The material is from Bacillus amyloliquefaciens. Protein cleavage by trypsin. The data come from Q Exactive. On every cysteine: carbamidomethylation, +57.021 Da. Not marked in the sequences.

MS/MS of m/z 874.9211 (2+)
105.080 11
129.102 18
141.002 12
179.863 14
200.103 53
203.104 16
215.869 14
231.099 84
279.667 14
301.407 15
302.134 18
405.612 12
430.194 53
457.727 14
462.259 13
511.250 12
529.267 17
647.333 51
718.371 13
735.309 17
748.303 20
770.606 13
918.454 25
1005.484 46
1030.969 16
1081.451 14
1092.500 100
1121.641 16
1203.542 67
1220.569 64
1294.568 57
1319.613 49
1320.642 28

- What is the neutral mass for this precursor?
  (m/z − 1.00728) × 2 = 1747.828 Da.

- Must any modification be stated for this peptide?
  No.

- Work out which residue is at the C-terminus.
  The residue is lysine (K).

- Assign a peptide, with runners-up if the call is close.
  * TEAQVQSSAEAGQDISK (99%)

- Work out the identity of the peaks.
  [(129.102, "y1-H2O"), (200.103, "int. AQ"), (203.104, "a2"), (231.099, "b2"), (302.134, "b3"), (430.194, "b4"), (462.259, "y4"), (511.250, "b5-H2O"), (529.267, "b5"), (647.333, "y6"), (718.371, "y7"), (918.454, "y9"), (1005.484, "y10"), (1092.500, "y11"), (1203.542, "y12-NH3"), (1220.569, "y12")]

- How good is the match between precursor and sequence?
  The expected m/z is 874.9185, making the error +3.0 ppm.

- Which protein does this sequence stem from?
  Dihydrolipoamide acetyltransferase component of pyruvate dehydrogenase complex (BKP66_02165, A0AAP7TCG6), residues 97 to 113.